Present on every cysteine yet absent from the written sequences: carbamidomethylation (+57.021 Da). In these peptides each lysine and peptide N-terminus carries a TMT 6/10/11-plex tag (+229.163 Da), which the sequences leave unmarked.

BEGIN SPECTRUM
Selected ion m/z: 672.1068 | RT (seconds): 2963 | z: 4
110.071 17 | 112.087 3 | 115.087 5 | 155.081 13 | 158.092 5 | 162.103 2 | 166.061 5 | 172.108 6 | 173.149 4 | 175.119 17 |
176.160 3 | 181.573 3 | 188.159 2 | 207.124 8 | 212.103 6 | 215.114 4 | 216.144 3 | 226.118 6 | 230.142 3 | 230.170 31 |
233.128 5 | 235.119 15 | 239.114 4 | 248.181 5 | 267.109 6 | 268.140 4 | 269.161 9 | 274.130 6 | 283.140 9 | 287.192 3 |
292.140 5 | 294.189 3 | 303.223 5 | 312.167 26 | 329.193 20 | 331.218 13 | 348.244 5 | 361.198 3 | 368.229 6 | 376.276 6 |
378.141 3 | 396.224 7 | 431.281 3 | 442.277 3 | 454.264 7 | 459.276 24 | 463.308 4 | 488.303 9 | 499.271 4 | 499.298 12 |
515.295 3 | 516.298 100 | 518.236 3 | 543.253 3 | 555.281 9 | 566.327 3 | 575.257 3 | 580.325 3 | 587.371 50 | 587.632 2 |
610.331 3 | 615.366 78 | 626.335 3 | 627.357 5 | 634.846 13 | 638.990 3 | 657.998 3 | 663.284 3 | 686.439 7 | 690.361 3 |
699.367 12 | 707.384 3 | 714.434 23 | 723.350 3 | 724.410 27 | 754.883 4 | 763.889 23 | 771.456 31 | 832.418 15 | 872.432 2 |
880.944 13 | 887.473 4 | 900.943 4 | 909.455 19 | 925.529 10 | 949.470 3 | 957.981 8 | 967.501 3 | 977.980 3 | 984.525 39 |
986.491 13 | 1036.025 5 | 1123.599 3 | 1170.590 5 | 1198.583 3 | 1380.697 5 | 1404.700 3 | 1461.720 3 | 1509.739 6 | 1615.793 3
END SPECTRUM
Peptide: TQGVVGPGPHEEQRPYPQGLPGR
Chance of being right: 99%
Mods: only the fixed ones; Chemical formula: C115[13C]4H186N35[15N]O35; Theoretical neutral mass: 2684.3986 Da; Matched intensity: 86%; Cleavages seen: 20 of 22; Protein match: Protein bassoon (Bsn, O88737)
Ions assigned: 516.298 -> b3, 615.366 -> b4, 587.371 -> a4, 984.525 -> y9, 230.170 -> intact tag, 771.456 -> b6, 724.410 -> y7, 312.167 -> y3-NH3, 459.276 -> b2, 714.434 -> b5, 763.889 -> y13++, 329.193 -> y3, 909.455 -> y16++, 175.119 -> y1, 110.071 -> Imm-H, 832.418 -> y14++, 235.119 -> int PH, 986.491 -> y18++, 880.944 -> y15++, 155.081 -> int GP, 331.218 -> b1, 634.846 -> y11++, 699.367 -> y12++, 499.298 -> y5, 925.529 -> b8, 555.281 -> y14+++, 283.140 -> int PQG, 488.303 -> a3, 957.981 -> y17++, 207.124 -> int PH-CO, 396.224 -> int PQGL, 686.439 -> a5, 226.118 -> int PQ, 212.103 -> int GPG, 267.109 -> int HE, 1509.739 -> y13-NH3, 1170.590 -> b20-NH3++, 1036.025 -> y19++, 303.223 -> a1, 1380.697 -> y12-NH3, 627.357 -> y6, 158.092 -> y1-NH3, 292.140 -> int GPH, 215.114 -> y2-NH3, 499.271 -> b3-NH3, 887.473 -> y8, 239.114 -> int HE-CO, 754.883 -> y13-H2O++, 900.943 -> y16-NH3++, 431.281 -> a2, 442.277 -> y4, 1123.599 -> y10-NH3, 112.087 -> Imm-R-NH3, 690.361 -> y12-H2O++, 543.253 -> int EEQR, 657.998 -> y18+++, 626.335 -> y11-NH3++, 580.325 -> b10++, 977.980 -> y18-NH3++, 638.990 -> y17+++, 707.384 -> y7-NH3, 949.470 -> y17-NH3++, 610.331 -> y6-NH3, 518.236 -> int PGPHE, 967.501 -> y9-NH3, 872.432 -> y15-NH3++, 587.632 -> y15+++

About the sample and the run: The sample was taken from Mus musculus. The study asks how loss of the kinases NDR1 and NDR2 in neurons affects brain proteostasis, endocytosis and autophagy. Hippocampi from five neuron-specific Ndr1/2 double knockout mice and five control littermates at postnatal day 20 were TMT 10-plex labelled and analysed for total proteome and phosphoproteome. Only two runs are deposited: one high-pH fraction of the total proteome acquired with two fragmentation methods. Sample conditions: strain: C57BL/6J background; material: hippocampus; time: postnatal day 20; extract: total proteome (phospho-enrichment flow-through), high-pH reversed-phase fraction; tmt mix: 5 control and 5 Ndr1/2 double knockout hippocampi; fraction: high-pH fraction 4. Protease: trypsin. Spectra were acquired by HCD fragmentation; the instrument was Orbitrap Eclipse.